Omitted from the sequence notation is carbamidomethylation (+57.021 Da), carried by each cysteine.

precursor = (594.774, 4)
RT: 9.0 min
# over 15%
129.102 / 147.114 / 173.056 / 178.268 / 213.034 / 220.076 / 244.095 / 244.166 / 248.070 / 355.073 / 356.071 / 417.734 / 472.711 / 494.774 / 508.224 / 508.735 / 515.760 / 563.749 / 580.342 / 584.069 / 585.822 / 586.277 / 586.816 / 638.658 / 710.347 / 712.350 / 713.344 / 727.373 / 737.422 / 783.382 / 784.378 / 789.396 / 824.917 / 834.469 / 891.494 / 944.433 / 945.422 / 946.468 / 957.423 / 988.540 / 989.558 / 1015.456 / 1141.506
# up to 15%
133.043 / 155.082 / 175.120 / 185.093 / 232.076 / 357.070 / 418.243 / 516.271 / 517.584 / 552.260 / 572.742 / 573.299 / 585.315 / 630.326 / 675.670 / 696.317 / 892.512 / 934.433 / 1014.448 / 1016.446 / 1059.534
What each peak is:
147.114,y1
244.166,y2
737.422,y6
834.469,y7
417.734,y7 2+
891.494,y8
988.540,y9
494.774,y9 2+
586.816,y11 2+
630.326,y12 2+
789.396,y16 2+
824.917,y17 2+
638.658,y20 3+
710.347,y22 3+
248.070,b2
129.102,y1-H2O
220.076,a2
133.043,C(cam) immonium
Interpretation: SCSQAGHAGSSSSPSPGPPMKHPK (prob. 0.99)
Calculated monoisotopic mass: 2375.0747 Da; Explained intensity: 41%; Bonds covered: 12 of 23; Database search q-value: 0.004; Taxon: Mus musculus; Precursor neutral mass: 2375.067 Da; Stretches of unproven order: S1-C2, S3-Q4, A5-H7, G9-S12, P14-S15, P19-H22

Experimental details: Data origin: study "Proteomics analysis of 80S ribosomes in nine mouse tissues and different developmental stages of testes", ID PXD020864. Sample species: Mus musculus. The peptides come from proteins digested with trypsin. Data were collected with HCD fragmentation on Orbitrap Fusion Lumos.